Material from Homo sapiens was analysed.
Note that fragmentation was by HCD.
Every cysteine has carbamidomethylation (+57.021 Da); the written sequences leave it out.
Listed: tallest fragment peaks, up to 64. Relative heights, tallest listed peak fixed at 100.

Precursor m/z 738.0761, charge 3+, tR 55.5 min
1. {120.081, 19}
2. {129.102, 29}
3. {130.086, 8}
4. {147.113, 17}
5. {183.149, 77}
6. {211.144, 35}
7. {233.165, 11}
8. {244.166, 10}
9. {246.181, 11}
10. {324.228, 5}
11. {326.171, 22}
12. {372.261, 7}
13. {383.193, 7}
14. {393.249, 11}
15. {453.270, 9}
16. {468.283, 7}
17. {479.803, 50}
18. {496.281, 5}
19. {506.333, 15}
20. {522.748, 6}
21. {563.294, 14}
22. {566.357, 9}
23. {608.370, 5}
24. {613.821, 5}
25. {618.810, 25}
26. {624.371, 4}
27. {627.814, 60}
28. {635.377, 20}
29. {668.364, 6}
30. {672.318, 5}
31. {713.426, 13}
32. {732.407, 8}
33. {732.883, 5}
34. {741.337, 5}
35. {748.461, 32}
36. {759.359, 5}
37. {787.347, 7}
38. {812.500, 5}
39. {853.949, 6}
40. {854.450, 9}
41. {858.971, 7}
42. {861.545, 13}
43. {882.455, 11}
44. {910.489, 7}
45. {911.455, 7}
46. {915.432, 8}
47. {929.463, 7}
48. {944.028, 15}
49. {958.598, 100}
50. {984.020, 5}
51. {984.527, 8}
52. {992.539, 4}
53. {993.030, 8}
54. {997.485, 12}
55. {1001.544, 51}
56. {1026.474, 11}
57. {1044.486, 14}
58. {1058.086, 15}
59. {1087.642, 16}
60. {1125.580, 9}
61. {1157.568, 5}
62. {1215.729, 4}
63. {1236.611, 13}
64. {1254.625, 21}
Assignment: PLN[+0.9840]GLKEEDKEPLIELFVK, 99%
Mods: deamidation on N3
Molecular formula: C102H166N22O32
Theoretical neutral mass: 2211.2039 Da
Precursor error: +1.2 ppm
Measured neutral mass: 2211.206 Da
Matched peaks: 120.081 -> F immonium | 129.102 -> y1-H2O | 130.086 -> y1-NH3 | 147.113 -> y1 | 183.149 -> a2 | 211.144 -> b2 | 246.181 -> y2 | 324.228 -> int. PLI | 326.171 -> b3 | 383.193 -> b4 | 393.249 -> y3 | 453.270 -> int. EPLI | 468.283 -> a5 | 479.803 -> y8(2+) | 496.281 -> b5 | 506.333 -> y4 | 563.294 -> b10(2+) | 566.357 -> int. PLIEL | 608.370 -> y10(2+) | 618.810 -> b11-H2O(2+) | 624.371 -> b6 | 627.814 -> b11(2+) | 635.377 -> y5 | 713.426 -> int. PLIELF | 732.407 -> precursor-NH3(3+) | 732.883 -> b13(2+) | 748.461 -> y6 | 853.949 -> b15(2+) | 854.450 -> b15(2+) isotope | 858.971 -> y14(2+) | 861.545 -> y7 | 882.455 -> b8 | 910.489 -> b16(2+) | 944.028 -> y16(2+) | 958.598 -> y8 | 984.020 -> b17(2+) | 984.527 -> b17(2+) isotope | 992.539 -> y17-H2O(2+) | 993.030 -> y17-NH3(2+) | 997.485 -> b9 | 1001.544 -> y17(2+) | 1058.086 -> y18(2+) | 1087.642 -> y9 | 1125.580 -> b10 | 1215.729 -> y10 | 1236.611 -> b11-H2O | 1254.625 -> b11